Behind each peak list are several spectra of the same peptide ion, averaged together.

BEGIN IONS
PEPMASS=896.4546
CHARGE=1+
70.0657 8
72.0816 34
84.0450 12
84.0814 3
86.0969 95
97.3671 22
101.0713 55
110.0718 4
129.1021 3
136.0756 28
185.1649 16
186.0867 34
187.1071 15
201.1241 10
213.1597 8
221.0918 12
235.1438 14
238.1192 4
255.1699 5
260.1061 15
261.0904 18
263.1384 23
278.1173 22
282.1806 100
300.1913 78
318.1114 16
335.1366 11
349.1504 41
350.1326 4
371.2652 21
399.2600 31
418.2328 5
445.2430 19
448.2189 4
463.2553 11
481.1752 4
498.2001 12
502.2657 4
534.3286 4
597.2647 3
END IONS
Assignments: [(278.1173, "y2+"), (335.1366, "y3+"), (498.2001, "y4+"), (597.2647, "y5+"), (187.1071, "b2+"), (300.1913, "b3+"), (399.2600, "b4+"), (260.1061, "y2-H2O+"), (481.1752, "y4-NH3+"), (371.2652, "a4+"), (185.1649, "int(LV-CO)"), (186.0867, "int(GQ)"), (201.1241, "int(SL)"), (213.1597, "int(LV)"), (221.0918, "int(YG)"), (235.1438, "int(VY-CO)"), (263.1384, "int(VY)"), (349.1504, "int(YGQ)"), (448.2189, "int(VYGQ)"), (463.2553, "int(SLVY)"), (72.0816, "imm(V)"), (84.0450, "imm(Q-NH3)"), (86.0969, "imm(L/I)"), (101.0713, "imm(Q)"), (136.0756, "imm(Y)")]
Shortlist:
- VSLVYGQM	99%
Elemental formula: C40H65N9O12S
Theoretical neutral mass: 895.4473 Da
From protein: ATP synthase subunit beta (atpD, P0ABB4)
Taxon: Escherichia coli
Order taken from the database: V1-S2, Q7-M8

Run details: The sample derives from Escherichia coli. Fragment ions were generated by HCD.